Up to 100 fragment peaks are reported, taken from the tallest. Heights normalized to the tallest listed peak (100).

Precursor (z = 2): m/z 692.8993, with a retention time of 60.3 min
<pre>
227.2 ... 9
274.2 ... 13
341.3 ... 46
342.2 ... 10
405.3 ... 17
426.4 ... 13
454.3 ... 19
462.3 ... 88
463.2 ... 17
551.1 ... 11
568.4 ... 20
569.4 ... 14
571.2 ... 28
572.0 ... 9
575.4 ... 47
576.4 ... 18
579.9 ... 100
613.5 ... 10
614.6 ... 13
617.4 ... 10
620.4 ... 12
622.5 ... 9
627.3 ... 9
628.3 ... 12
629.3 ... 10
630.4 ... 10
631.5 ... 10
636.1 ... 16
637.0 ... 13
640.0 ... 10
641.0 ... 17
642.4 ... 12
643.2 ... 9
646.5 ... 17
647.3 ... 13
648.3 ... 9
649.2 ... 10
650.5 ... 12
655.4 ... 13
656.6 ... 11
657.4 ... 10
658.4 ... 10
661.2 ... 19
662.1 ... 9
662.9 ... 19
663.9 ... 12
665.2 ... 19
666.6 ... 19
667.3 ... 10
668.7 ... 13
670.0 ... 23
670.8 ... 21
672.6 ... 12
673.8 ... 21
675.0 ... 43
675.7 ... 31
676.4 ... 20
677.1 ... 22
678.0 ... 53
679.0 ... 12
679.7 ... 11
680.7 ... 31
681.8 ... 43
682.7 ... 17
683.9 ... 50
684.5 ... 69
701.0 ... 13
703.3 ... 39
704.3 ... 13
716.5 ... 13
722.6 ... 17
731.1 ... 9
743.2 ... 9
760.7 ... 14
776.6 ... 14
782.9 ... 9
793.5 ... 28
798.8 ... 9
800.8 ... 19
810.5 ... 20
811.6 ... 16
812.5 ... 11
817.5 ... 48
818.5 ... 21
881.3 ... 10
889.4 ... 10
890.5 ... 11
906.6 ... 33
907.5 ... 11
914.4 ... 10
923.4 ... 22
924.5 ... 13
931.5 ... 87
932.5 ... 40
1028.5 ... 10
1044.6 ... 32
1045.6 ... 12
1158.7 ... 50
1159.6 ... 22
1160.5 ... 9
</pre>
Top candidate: IINLNNGALGMVR (0.99)
Mods: none
Precursor error: +13.3 ppm
Bond coverage: 10 of 12
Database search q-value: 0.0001
Precursor neutral mass: 1383.784 Da
Explained peaks: y2 (274.2), y3 (405.3), y4 (462.3), y5 (575.4), y6 (646.5), y7 (703.3), y8 (817.5), y9 (931.5), y10 (1044.6), y11 (1158.7), y11 2+ (579.9), b2 (227.2), b3 (341.3), b4 (454.3), b5 (568.4), b8 (810.5), b8-NH3 (793.5), a4 (426.4), precursor-H2O 2+ (683.9), y4 isotope (463.2), y5 isotope (576.4), y7 isotope (704.3), y8 isotope (818.5), y9 isotope (932.5), y10 isotope (1045.6), y11 isotope (1159.6)

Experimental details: Sample details: organism: Azotobacter chroococcum; strain: NCIMB 8003; material: cells. Digestion was done with trypsin. These are CID spectra acquired on Orbitrap Fusion. Low-resolution MS/MS; allow 0.5 m/z on fragment masses.